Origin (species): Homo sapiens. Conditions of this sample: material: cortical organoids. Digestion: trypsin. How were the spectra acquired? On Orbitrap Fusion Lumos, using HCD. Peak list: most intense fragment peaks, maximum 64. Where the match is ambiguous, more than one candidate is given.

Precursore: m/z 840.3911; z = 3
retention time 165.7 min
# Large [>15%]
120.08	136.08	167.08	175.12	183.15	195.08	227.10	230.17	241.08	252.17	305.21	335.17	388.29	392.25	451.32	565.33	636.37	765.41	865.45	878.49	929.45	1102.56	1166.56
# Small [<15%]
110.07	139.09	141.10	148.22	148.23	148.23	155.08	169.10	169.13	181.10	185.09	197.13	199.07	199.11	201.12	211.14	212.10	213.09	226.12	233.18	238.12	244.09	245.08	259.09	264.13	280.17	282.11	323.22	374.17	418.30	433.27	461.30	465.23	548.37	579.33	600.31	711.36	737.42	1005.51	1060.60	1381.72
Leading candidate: (tmtpro)-SPFEIIS(ph)PPAS(ph)PPEM(ox)VGQR
Confidence in the match: 0.90
PTMs: a TMTpro tag on the N-terminus, phosphorylation on S7, phosphorylation on S11 and oxidation on M15
Formula: C99[13C]7H170N24[15N]2O38P2S
Monoisotopic mass: 2518.1541 Da
Matched intensity: 38%
Cleavages seen: 6 of 18
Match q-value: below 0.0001
Protein match: Microtubule-associated protein 1A (MAP1A, P78559)
Protein's organism: Homo sapiens
Precursor neutral mass: 2518.151 Da
Fragment assignments:
175.12  y1
929.45  y8
465.23  y8^2+
392.25  b1
636.37  b3
765.41  b4
878.49  b5
865.45  y8-64
1166.56  y11-98
1060.60  b7-98
461.30  a2
737.42  a4
374.17  internal-PFE
120.08  F immonium
305.21  intact tag